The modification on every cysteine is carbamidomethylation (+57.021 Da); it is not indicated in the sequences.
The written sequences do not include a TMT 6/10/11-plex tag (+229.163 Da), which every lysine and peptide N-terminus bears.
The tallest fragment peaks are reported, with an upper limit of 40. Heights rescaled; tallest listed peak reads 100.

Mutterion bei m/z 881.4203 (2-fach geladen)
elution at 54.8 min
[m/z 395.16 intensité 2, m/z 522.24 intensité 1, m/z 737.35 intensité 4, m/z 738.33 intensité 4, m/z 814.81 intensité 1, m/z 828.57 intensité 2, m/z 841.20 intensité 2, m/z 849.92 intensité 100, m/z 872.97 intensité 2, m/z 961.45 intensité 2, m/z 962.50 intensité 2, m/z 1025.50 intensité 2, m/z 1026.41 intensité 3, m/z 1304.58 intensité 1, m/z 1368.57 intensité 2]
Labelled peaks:
395.16 → y3+
737.35 → y6+
522.24 → b2+
1025.50 → b6+
962.50 → y8-H2O+
Leading candidate: YEM(+15.99)LQDNVEGYR [90%]
PTMs: oxidation on M3
Calculated mass: 1760.8242 Da
Precursor error: +1.0 ppm
Matched intensity: 9%
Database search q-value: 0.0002
Observed mass: 1760.826 Da
Order not shown by the fragments: Y1-E2, M3-D6, N7-E9, G10-R12

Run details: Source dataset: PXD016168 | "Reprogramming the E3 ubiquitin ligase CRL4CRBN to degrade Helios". Taxon: Homo sapiens. Sample details: run type: fraction series; strain: Jurkat; material: cells; health: T-cell acute lymphoblastic leukemia cell line; time: 4 hours; tmt channels: vehicle (DMSO) x3, ALV1 1 µM, ALV2 1 µM; fraction: 5. Digestion was done with trypsin. MS instrument: Orbitrap Fusion Lumos | fragmentation: CID. Fragment tolerance: 0.5 m/z.